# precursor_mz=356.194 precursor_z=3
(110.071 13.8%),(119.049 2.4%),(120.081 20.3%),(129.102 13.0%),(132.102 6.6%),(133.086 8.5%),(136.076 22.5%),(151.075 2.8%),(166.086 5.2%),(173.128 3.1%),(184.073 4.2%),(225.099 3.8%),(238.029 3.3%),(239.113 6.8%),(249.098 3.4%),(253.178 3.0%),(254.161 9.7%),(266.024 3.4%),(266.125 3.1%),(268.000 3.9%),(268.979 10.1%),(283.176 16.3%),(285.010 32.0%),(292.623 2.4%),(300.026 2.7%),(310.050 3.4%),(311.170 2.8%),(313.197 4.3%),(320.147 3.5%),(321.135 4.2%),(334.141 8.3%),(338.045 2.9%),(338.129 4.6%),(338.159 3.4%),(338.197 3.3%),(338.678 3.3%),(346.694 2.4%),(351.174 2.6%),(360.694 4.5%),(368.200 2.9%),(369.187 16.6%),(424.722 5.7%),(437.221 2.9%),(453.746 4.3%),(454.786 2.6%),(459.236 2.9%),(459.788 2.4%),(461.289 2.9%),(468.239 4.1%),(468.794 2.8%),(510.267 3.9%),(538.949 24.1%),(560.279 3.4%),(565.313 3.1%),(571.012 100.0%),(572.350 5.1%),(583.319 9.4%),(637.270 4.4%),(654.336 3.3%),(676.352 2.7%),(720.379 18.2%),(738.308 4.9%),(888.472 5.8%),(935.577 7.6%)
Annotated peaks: y1 +L (132.102) | b2 +RP (254.161) | b3 +D (369.187) | b5 +IT (583.319) | b6 +H (720.379) | b6++ (360.694) | b7++ +Q (424.722) | b8++ +S (468.239) | b3-H2O (351.174) | b5-H2O (565.313) | b8-H2O++ (459.236) | Imm-H (110.071)
Interpretation: RPDITHQSL
Chance of being right: 0.99
Modified residues: none
Formula: C45H75N15O15
Monoisotopic mass: 1065.5567 Da
Matched intensity: 19%
Bonds covered: 6 of 8
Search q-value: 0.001
Organism: Homo sapiens
Neutral mass: 1065.560 Da
Stretches of unproven order: R1-P2, I4-T5

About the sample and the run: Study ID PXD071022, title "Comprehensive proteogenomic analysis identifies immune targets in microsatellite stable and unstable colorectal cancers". The sample was prepared from Homo sapiens. Sample details: material: primary tumor tissue (colon); clinical group: colorectal adenocarcinoma; extract: HLA class I peptides (W6/32 immunoprecipitation). Take into account that no protease digestion was applied to these peptides. Acquisition was done on Orbitrap Ascend.